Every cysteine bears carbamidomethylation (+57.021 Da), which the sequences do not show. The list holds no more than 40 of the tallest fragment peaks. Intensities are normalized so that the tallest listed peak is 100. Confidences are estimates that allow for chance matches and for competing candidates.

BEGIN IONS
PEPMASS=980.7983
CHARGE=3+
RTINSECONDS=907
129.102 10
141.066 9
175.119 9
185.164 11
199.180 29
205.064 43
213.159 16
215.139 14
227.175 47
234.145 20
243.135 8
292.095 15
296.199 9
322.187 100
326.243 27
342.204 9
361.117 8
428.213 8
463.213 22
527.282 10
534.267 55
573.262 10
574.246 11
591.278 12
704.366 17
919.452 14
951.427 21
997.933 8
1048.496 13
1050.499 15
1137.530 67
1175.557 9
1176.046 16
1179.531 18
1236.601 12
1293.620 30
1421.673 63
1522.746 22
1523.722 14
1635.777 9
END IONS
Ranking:
* M[+15.9949]GSSLVIEISEEEVNKMESQLQNDSK 90%
Mods: oxidation on M1; Backbone bonds with an ion: 12 of 25; Observed mass: 2939.373 Da; Stretches of unproven order: M1-G2, S4-V6, E8-I9, S10-V14, N15-K16, S19-L21, N23-D24, S25-K26
Assignments: 234.145: y2 | 463.213: y4 | 919.452: y8 | 1048.496: y9 | 1179.531: y10 | 1421.673: y12 | 997.933: y17++ | 205.064: b2 | 292.095: b3 | 591.278: b6 | 704.366: b7 | 1175.557: b21++ | 129.102: y1-H2O | 574.246: y5-NH3 | 141.066: b2-CH4SO | 361.117: b4-H2O | 428.213: b5-CH4SO | 527.282: b6-CH4SO | 573.262: b6-H2O | 326.243: LVI internal | 342.204: VIE internal

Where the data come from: The digesting enzyme was trypsin. MS/MS acquired on Orbitrap Fusion Lumos.